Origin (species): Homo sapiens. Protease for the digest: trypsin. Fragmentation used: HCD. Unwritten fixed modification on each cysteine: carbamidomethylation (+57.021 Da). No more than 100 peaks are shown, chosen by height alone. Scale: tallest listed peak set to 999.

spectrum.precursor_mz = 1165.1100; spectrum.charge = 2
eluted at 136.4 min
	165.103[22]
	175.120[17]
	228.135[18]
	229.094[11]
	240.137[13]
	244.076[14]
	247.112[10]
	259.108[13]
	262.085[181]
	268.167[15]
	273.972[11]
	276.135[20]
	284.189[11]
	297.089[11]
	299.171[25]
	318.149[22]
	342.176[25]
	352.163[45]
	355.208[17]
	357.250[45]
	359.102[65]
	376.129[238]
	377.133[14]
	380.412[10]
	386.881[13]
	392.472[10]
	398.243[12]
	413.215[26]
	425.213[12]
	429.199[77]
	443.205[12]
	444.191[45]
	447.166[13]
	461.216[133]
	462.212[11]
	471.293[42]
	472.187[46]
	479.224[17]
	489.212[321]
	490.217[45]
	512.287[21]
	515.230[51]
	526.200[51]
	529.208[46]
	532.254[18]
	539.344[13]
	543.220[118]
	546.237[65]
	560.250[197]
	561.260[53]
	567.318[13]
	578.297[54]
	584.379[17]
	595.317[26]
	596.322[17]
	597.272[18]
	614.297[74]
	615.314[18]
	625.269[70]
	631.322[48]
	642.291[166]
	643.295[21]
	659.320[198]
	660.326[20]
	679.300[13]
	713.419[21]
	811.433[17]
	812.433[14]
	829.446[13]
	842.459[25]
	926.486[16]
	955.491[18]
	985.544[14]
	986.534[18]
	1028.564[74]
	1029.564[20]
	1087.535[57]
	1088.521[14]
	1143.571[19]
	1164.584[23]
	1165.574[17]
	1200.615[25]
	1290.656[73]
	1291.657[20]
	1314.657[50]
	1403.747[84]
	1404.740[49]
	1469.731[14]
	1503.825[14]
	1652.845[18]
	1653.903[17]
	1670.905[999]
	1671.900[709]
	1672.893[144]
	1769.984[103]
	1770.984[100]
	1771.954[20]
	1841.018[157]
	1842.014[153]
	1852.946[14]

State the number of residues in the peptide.
Number of residues: 21.

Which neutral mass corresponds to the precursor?
With 1.00728 as the proton mass, (m/z − 1.00728) × 2 = 2328.205 Da.

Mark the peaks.
| m/z | ion |
|---|---|
| 357.250 | y_3 |
| 471.293 | y_4 |
| 584.379 | y_5 |
| 713.419 | y_6 |
| 842.459 | y_7 |
| 1028.564 | y_9 |
| 1290.656 | y_11 |
| 1403.747 | y_12 |
| 1670.905 | y_15 |
| 1769.984 | y_16 |
| 1841.018 | y_17 |
| 262.085 | b_2 |
| 376.129 | b_3 |
| 489.212 | b_4 |
| 560.250 | b_5 |
| 659.320 | b_6 |
| 926.486 | b_9 |
| 244.076 | b_2-H2O |
| 359.102 | b_3-NH3 |
| 425.213 | b_4-CH4SO |
| 472.187 | b_4-NH3 |
| 543.220 | b_5-NH3 |
| 595.317 | b_6-CH4SO |
| 642.291 | b_6-NH3 |
| 1469.731 | b_14-H2O |
| 461.216 | a_4 |
| 532.254 | a_5 |
| 631.322 | a_6 |
| 228.135 | int NI |
| 229.094 | int NN |
| 268.167 | int AVP |
| 299.171 | int NIA |
| 342.176 | int NNI |
| 398.243 | int NIAV |
| 413.215 | int NNIA |
| 377.133 | b_3 iso1 |
| 490.217 | b_4 iso1 |
| 596.322 | b_6-CH4SO iso1 |
| 643.295 | b_6-NH3 iso1 |
| 660.326 | b_6 iso1 |
| 1029.564 | y_9 iso1 |
| 1291.657 | y_11 iso1 |
| 1404.740 | y_12 iso1 |
| 1671.900 | y_15 iso1 |
| 1672.893 | y_15 iso2 |
| 1770.984 | y_16 iso1 |
| 1842.014 | y_17 iso1 |

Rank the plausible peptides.
M(ox)NNIAVPAVIFDSVEELNPLK (0.99)

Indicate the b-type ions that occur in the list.
b2, b3, b4, b5, b6 and b9.

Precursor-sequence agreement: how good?
Expected m/z 1165.1090; deviation +0.8 ppm.